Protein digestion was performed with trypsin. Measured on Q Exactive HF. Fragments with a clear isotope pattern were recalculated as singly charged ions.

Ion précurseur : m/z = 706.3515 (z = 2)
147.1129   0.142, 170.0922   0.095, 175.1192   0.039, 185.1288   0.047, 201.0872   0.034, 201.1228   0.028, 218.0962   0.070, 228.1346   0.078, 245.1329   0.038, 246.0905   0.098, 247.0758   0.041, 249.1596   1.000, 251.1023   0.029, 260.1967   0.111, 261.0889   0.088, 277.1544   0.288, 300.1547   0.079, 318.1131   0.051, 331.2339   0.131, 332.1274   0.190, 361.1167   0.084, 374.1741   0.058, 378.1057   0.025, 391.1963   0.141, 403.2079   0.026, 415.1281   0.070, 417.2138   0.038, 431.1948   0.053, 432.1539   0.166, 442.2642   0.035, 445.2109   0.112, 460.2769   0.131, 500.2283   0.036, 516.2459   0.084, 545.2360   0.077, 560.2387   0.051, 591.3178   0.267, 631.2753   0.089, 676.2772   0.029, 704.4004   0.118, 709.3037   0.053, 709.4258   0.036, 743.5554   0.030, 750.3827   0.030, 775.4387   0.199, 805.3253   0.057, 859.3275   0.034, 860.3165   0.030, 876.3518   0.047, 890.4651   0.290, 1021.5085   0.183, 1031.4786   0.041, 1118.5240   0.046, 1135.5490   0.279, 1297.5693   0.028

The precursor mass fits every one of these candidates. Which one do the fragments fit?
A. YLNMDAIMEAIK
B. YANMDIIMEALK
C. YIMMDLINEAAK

A, sequence YLNMDAIMEAIK. In terms of matched b and y ions, the counts are 12 for A, 6 for B and 3 for C.

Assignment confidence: 99%
Peak identities:
147.1129 y1
185.1288 internal AI
201.0872 internal EA
218.0962 internal NM-28
228.1346 internal LN
245.1329 internal IM
246.0905 internal NM
247.0758 internal MD
249.1596 a2
260.1967 y2
261.0889 internal ME
277.1544 b2
300.1547 internal DAI
318.1131 internal MDA
331.2339 y3
332.1274 internal MEA
361.1167 internal NMD
374.1741 b3-17
391.1963 b3
431.1948 internal MDAI
432.1539 internal NMDA
442.2642 y4-18
445.2109 internal AIME
460.2769 y4
591.3178 y5
704.4004 y6
775.4387 y7
890.4651 y8
1021.5085 y9
1118.5240 y10-17
1135.5490 y10